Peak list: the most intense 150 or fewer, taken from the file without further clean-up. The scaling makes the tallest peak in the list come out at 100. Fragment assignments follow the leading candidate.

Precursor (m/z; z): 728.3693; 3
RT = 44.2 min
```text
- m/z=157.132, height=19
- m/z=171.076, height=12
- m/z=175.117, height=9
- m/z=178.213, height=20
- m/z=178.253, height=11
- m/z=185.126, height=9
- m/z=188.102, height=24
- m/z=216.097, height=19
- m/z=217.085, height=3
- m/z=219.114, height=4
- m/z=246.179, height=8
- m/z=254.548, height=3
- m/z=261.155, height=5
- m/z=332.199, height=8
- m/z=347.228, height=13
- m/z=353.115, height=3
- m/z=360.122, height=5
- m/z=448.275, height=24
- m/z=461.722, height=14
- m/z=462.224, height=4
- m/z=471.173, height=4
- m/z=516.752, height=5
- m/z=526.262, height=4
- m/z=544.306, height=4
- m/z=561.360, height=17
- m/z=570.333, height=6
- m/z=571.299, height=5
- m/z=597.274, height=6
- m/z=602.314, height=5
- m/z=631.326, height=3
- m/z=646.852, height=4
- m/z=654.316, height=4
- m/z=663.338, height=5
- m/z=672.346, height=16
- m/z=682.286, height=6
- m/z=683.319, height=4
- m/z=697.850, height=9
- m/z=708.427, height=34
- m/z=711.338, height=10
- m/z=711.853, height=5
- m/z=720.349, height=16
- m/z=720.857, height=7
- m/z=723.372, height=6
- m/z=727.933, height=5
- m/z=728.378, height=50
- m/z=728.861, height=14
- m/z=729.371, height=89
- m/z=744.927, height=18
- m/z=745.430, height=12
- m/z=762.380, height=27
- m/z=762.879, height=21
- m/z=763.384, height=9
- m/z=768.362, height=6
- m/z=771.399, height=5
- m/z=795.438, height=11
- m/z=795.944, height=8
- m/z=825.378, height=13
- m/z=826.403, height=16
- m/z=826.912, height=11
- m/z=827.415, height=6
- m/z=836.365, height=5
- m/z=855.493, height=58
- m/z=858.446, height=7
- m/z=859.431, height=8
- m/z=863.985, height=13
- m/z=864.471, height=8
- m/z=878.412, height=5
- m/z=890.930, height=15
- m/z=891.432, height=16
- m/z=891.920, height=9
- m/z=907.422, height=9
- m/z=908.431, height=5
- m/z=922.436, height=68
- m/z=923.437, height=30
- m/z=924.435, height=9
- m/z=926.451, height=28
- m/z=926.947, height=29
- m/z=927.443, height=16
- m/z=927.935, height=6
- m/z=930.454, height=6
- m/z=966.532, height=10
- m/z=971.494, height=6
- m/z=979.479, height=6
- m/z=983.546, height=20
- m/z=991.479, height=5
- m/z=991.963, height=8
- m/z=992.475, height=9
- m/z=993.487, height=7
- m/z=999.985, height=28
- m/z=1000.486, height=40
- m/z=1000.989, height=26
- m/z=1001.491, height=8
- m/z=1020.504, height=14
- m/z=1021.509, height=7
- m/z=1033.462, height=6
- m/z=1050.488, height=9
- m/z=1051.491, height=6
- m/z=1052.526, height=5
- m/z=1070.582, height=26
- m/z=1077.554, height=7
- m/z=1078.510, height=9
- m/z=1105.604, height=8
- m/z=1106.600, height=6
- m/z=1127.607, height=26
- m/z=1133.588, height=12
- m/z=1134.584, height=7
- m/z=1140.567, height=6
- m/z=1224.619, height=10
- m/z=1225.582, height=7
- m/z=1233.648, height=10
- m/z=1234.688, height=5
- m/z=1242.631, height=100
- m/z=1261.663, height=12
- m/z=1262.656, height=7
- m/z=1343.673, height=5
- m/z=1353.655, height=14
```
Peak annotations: no assignments
Proposed peptide: unknown

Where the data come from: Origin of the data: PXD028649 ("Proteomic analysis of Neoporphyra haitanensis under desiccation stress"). This one is from Pyropia haitanensis. Sample conditions: material: thalli; treatment: hydrated (control). Proteins were digested with trypsin. Setup: Orbitrap Fusion Lumos, HCD.